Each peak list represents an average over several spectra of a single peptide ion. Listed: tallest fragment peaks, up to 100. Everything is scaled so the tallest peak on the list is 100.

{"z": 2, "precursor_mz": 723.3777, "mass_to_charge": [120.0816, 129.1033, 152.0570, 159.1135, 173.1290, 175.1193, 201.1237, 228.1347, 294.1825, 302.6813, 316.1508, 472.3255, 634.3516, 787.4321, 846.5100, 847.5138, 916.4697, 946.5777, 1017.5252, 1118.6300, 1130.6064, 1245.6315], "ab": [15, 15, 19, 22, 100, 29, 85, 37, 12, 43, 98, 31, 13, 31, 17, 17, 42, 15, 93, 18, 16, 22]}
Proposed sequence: SLDITEEADLALR (0.99)
PTMs: none | Matched intensity: 69% | Cleavages seen: 7 of 12 | Residues whose order the peaks leave open: S1-L2, E7-D9, L10-L12
Fragment annotation: 175.1193 y1+, 472.3255 y4+, 787.4321 y7+, 916.4697 y8+, 1017.5252 y9+, 1130.6064 y10+, 1245.6315 y11+, 201.1237 b2+, 316.1508 b3+, 173.1290 a2+

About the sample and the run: The sample comes from Escherichia coli. How were the ions fragmented? By HCD.